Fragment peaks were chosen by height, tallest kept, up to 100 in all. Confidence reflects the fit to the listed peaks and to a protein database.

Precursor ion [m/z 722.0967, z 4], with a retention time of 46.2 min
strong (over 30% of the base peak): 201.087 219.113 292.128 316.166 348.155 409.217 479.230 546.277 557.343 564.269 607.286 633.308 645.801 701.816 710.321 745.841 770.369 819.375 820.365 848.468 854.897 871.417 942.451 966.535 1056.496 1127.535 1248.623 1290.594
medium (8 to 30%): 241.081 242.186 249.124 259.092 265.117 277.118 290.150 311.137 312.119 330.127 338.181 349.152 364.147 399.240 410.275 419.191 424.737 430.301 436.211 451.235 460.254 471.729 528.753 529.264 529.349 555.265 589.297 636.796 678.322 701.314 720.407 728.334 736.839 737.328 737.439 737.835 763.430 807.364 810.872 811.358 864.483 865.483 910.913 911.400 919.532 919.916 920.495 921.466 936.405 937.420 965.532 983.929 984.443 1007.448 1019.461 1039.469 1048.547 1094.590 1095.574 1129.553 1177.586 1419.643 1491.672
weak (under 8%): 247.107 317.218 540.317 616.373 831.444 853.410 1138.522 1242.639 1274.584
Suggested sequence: KLPAFYQAEEAFAEYANATHSHAYR (prob. 99%)
Modifications: none | Molecular formula: C132H185N35O39 | Theoretical neutral mass: 2884.3569 Da | Error: +0.3 ppm | Explained intensity: 77% | Bond coverage: 21 of 24 | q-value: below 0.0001 | Protein match: Helix-turn-helix domain-containing protein (A6E75_04495, A0A2T9QCH8) | Organism: Salmonella enterica | Neutral mass: 2884.358 Da | Order taken from the database: K1-L2, P3-A4, Y24-R25
Ions assigned: 645.801: y11^2; 745.841: y13^2; 633.308: y5; 201.087: internal-AE; 770.369: y6; 871.417: y7; 564.269: y10^2; 1056.496: y9; 819.375: y14^2; 1127.535: y10; 710.321: y12^2; 557.343: b5; 316.166: internal-PAF; 854.897: y15^2; 942.451: y8; 546.277: y4; 219.113: internal-AF; 348.155: internal-EAF; 1248.623: b11; 848.468: b7; 1290.594: y11; 409.217: y3; 701.816: y12-17^2; 607.286: internal-PAFYQ; 479.230: internal-PAFY; 292.128: internal-YQ; 338.181: y2; 701.314: y12-18^2; 1048.547: b9; 330.127: internal-AEE; 528.753: y9^2; 1419.643: y12; 720.407: b6; 1177.586: b10; 242.186: b2; 678.322: internal-PAFYQA; 1019.461: y18^2; 364.147: internal-AEY; 529.349: a5; 983.929: y17^2; 312.119: internal-AEE-18; 436.211: y7^2; 737.835: y13-17^2 M+1; 241.081: internal-EE-18; 737.328: y13-17^2; 259.092: internal-EE; 589.297: b10^2; 424.737: b7^2; 1039.469: y9-17; 311.137: internal-FY; 636.796: y11-18^2; 410.275: b4; 419.191: internal-EAFA; 460.254: b8^2; 555.265: y10-18^2; 736.839: y13-18^2; 349.152: internal-YAN; 471.729: y8^2; 290.150: internal-AFA; 540.317: b5-17; 853.410: y7-18; 831.444: b7-17; 1274.584: b23^2

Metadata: Source species: Salmonella enterica subsp. enterica serovar Cerro. The sample: strain: Cerro 87; material: cell lysate pull-down; medium: LB; treatment: PT-modified DNA probe B12 pull-down. Proteins were digested with trypsin. Instrument for these spectra: Q Exactive.